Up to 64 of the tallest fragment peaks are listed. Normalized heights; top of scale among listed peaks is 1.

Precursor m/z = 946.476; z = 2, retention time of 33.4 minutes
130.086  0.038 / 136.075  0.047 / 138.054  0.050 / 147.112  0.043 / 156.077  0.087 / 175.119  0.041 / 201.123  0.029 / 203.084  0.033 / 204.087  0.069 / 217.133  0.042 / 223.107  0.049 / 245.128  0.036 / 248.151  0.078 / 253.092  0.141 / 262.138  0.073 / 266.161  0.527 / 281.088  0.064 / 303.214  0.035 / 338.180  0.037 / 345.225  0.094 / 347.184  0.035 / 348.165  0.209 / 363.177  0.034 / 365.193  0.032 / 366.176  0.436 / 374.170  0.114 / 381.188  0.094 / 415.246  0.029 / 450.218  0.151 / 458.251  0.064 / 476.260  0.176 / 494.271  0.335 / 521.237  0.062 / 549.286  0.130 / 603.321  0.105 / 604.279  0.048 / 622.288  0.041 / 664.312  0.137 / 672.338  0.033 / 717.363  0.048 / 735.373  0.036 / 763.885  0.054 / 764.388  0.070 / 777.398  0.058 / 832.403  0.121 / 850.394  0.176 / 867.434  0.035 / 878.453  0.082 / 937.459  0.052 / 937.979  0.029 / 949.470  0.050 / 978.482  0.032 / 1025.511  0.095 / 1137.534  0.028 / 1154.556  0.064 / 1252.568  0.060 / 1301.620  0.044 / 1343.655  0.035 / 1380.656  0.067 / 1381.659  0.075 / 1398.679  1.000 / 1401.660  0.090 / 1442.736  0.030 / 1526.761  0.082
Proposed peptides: {"LN[Deamidated]HKPFEFTLDVTSDK": "high, 98%"}
Mods: deamidation on N2 | Matched intensity: 78% | Backbone bonds with an ion: 12 of 15 | Protein match: Larval serum protein 2 (Lsp2, Q24388) | Location: 502-517 | Organism: Drosophila melanogaster | Order not fixed by the main ion series: L1-H3, T13-S14
Assigned peaks: {"y1 +K": 147.112, "y2 +D": 262.138, "y4 +TS": 450.218, "y5 +V": 549.286, "y6 +D": 664.312, "y7 +L": 777.398, "y8 +T": 878.453, "y9 +F": 1025.511, "y10 +E": 1154.556, "y11 +F": 1301.620, "y12 +P": 1398.679, "y13 +K": 1526.761, "y13++": 763.885, "b3 +LN[Deamidated]H": 366.176, "b4 +K": 494.271, "b7 +PFE": 867.434, "b11": 1343.655, "b11++": 672.338, "b12 +V": 1442.736, "y1-NH3": 130.086, "y10-NH3": 1137.534, "y12-H2O": 1380.656, "y12-NH3": 1381.659, "b3-H2O": 348.165, "b4-H2O": 476.260, "b7-NH3": 850.394, "a2": 201.123, "a3": 338.180, "p-H2O++": 937.459, "internal PF-CO": 217.133, "internal PF": 245.128, "internal N[Deamidated]H": 253.092, "internal HK": 266.161, "internal PFE": 374.170, "internal N[Deamidated]HK": 381.188, "internal PFEF": 521.237, "internal PFEFT": 622.288, "internal PFEFTL": 735.373, "y13++ 13C": 764.388}

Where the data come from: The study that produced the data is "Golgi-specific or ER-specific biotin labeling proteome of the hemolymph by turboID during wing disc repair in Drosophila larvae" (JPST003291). Sample: Drosophila melanogaster. The sample: material: larval hemolymph; genotype: fat body Mgat2-V5-TurboID (Golgi-targeted); treatment: wing disc ablation. Proteins were digested with trypsin. The instrument was Q Exactive, and the fragmentation method was HCD.